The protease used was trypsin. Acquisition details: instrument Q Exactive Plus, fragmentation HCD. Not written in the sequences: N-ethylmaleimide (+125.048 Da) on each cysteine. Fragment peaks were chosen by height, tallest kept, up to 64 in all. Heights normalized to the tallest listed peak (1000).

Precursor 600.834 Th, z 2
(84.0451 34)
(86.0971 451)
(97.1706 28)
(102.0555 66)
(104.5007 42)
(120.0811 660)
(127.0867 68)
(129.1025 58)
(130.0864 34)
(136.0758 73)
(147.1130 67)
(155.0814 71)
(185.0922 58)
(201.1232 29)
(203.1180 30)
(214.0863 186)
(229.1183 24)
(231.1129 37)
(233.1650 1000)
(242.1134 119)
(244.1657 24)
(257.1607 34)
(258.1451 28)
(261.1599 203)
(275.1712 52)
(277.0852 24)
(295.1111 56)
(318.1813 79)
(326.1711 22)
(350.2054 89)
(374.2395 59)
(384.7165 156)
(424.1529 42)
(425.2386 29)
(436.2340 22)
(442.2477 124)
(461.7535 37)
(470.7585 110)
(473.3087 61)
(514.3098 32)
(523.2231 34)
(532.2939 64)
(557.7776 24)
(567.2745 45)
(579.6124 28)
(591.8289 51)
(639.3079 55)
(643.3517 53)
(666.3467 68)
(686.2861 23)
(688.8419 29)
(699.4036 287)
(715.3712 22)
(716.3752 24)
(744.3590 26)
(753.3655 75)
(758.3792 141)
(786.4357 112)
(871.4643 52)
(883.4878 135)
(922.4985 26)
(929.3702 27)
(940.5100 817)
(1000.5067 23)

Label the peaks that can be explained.
147.1130 y1 +K | 275.1712 y2 +Q | 374.2395 y3 +V | 473.3087 y4 +V | 699.4036 y6 +PE | 350.2054 y6^2+ | 786.4357 y7 +S | 883.4878 y8 +P | 442.2477 y8^2+ | 940.5100 y9 +G | 470.7585 y9^2+ | 261.1599 b2 +FI | 318.1813 b3 +G | 129.1025 y1-H2O | 130.0864 y1-NH3 | 257.1607 y2-H2O | 258.1451 y2-NH3 | 384.7165 y7-H2O^2+ | 922.4985 y9-H2O | 461.7535 y9-H2O^2+ | 233.1650 a2 | 591.8289 prec-H2O^2+ | 127.0867 internal-GP-CO | 155.0814 internal-GP | 185.0922 internal-PS | 201.1232 internal-EV-CO | 229.1183 internal-EV | 242.1134 internal-GPS | 326.1711 internal-PEV | 425.2386 internal-PEVV | 84.0451 imm E-H2O | 86.0971 imm L/I | 102.0555 imm E | 120.0811 imm F

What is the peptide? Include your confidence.
FIGPSPEVVQK (99%)
Probably co-isolated: FM[Oxidation]EVYNELDENRPK/3 at m/z 600.61, with 244.1657 y2 | 295.1111 b2 | 424.1529 b3 | 514.3098 y4 | 523.2231 b4 | 643.3517 y5 | 686.2861 b5 | 758.3792 y6 | 871.4643 y7 | 929.3702 b7 | 1000.5067 y8